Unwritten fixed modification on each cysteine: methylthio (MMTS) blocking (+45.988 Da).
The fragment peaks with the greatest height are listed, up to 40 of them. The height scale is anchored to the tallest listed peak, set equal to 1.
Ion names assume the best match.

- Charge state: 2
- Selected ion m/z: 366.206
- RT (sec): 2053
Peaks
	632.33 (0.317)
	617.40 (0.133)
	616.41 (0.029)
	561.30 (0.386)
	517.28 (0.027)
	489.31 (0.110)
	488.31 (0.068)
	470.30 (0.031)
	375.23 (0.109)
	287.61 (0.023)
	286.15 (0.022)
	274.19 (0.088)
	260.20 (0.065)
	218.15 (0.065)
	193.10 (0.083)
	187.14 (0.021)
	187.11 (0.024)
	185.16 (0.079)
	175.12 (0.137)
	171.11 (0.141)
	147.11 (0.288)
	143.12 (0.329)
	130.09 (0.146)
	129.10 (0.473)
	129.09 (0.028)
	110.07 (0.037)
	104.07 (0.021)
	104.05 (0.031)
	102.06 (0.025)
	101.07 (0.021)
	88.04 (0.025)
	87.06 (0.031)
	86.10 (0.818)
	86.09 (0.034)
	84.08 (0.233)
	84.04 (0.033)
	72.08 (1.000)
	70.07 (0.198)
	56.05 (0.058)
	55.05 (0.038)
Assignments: {"72.08": "imm V", "84.04": "imm E-H2O", "86.10": "imm L/I", "102.06": "imm E", "143.12": "a2+", "171.11": "b2+", "175.12": "y1+", "375.23": "y3+", "561.30": "y5+", "632.33": "y6+"}
Best match: VAGESLR
How sure: fairly high, 85%
Competing matches: -
Chemical formula: C30H54N10O11
Calculated monoisotopic mass: 730.3974 Da
Backbone bonds with an ion: 4 of 6

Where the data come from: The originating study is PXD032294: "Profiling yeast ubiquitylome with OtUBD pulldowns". The material is from Saccharomyces cerevisiae. Sample details: material: whole cell lysate, affinity pulldown eluate; medium: YPD; time: mid-exponential phase. Protease: trypsin. The peptides were measured on Q Exactive.